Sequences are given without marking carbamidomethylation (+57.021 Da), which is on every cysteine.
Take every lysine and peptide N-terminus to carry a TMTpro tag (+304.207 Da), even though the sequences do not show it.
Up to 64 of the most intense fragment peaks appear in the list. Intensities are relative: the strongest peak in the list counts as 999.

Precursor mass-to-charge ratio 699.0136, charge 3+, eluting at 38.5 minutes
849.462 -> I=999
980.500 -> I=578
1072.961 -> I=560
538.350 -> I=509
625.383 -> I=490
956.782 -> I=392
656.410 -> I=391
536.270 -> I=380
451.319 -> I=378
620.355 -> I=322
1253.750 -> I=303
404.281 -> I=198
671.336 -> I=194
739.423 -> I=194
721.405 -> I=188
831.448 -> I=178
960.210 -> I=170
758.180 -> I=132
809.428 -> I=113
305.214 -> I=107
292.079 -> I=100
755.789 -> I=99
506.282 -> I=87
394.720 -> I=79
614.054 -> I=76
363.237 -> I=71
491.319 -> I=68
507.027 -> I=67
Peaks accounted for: 451.32 (y1) | 538.35 (y2) | 625.38 (y3) | 739.42 (y4) | 404.28 (b1) | 491.32 (b2) | 620.36 (b3) | 721.41 (b4) | 849.46 (b5) | 980.50 (b6) | 809.43 (y5-NH3) | 831.45 (b5-H2O) | 292.08 (MC internal) | 305.21 (whole tag)
Top candidate: VSETQMCESNSSK
Estimated confidence: 0.99
Error: -1.4 ppm | Intensity explained: 60% | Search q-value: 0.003 | Source protein: G patch domain-containing protein 8 (GPATCH8, Q9UKJ3) | Residues: 502-514 | Order not fixed by the main ion series: C7-S9

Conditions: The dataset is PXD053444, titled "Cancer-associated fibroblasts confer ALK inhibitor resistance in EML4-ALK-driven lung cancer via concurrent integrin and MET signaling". This sample is of Homo sapiens origin. Sample conditions: run type: fraction series; extract: whole proteome (no phospho-enrichment); tmt channels: vehicle (DMSO) or ALK inhibitor (AL1), monoculture or coculture with fibroblasts, 4 replicates each; fraction: 10. Protease for the digest: trypsin. The spectra were recorded on Q Exactive.